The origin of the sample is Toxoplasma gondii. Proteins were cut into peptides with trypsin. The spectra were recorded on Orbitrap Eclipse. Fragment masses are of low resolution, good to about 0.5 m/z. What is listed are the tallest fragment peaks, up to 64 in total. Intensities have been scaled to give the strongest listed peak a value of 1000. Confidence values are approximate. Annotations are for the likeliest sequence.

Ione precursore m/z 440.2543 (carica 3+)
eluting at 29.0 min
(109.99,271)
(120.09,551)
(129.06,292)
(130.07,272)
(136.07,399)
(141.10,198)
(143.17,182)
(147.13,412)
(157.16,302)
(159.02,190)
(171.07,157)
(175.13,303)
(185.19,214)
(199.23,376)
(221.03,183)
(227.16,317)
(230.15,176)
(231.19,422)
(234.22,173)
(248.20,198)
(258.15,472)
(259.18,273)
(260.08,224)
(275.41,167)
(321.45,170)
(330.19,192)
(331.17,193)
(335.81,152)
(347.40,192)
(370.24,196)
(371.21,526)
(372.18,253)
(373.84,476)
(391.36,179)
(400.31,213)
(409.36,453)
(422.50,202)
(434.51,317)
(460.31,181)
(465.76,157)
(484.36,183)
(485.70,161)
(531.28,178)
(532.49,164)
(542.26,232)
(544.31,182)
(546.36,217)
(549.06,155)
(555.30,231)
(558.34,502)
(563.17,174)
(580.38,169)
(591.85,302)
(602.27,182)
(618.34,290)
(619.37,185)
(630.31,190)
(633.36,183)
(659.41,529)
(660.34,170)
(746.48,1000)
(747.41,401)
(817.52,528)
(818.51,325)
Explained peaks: 147.13 [y1], 234.22 [y2], 331.17 [y3], 558.34 [y5], 659.41 [y6], 330.19 [y6²⁺], 746.48 [y7], 373.84 [y7²⁺], 817.52 [y8], 409.36 [y8²⁺], 465.76 [y9²⁺], 258.15 [b2-H2O], 371.21 [b3-H2O], 248.20 [a2], 434.51 [p-H2O³⁺], 120.09 [immonium F], 747.41 [y7+i], 818.51 [y8+i]
Call: QFILASTARPSK
P(correct): 0.99
Mods: none
Molecular formula: C59H99N17O17
Monoisotopic mass: 1317.7405 Da
Precursor mass error: +0.4 ppm
Matched intensity: 42%
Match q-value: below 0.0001
Protein's organism: Toxoplasma gondii
Precursor neutral mass: 1317.741 Da
Stretches of unproven order: Q1-I3, A8-R9